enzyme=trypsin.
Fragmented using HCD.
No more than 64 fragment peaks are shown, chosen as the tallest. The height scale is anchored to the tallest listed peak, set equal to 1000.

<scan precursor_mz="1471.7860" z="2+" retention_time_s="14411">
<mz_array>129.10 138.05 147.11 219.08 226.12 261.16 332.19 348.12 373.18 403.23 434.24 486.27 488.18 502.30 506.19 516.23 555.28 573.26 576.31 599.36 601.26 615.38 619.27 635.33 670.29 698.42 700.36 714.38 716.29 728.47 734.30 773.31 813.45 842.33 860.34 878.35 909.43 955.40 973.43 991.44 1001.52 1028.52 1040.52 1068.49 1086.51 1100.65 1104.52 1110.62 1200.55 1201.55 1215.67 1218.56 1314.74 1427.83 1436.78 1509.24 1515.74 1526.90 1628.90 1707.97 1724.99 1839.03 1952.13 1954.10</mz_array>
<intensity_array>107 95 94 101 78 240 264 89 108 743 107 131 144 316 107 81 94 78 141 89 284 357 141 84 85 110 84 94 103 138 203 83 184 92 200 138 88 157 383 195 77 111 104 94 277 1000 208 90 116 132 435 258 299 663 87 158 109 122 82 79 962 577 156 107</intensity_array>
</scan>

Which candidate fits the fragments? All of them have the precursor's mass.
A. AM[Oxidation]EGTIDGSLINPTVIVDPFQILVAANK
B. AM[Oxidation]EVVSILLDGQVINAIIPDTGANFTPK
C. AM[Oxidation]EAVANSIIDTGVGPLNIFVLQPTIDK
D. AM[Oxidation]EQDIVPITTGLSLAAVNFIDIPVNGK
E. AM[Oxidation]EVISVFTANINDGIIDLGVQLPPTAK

Result: A, AM[Oxidation]EGTIDGSLINPTVIVDPFQILVAANK.

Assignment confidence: firm
Peak assignments: y1-H2O+ 129.10, y1+ 147.11, b2+ 219.08, y2+ 261.16, y3+ 332.19, b3+ 348.12, y4+ 403.23, b5-H2O+ 488.18, y5+ 502.30, b5+ 506.19, b6-CH4SO+ 555.28, internal PFQIL 599.36, b6-H2O+ 601.26, y6+ 615.38, b6+ 619.27, internal PFQILV 698.42, b7-H2O+ 716.29, y7+ 728.47, b7+ 734.30, b8-H2O+ 773.31, b9-H2O+ 860.34, b9+ 878.35, b10-H2O+ 973.43, b10+ 991.44, b11-CH4SO+ 1040.52, b11-H2O+ 1086.51, y10+ 1100.65, b11+ 1104.52, b12-H2O+ 1200.55, b12-NH3+ 1201.55, y11+ 1215.67, b12+ 1218.56, y12+ 1314.74, y13+ 1427.83, b15+ 1515.74, y14+ 1526.90, y16-NH3+ 1707.97, y16+ 1724.99, y17+ 1839.03, y18+ 1952.13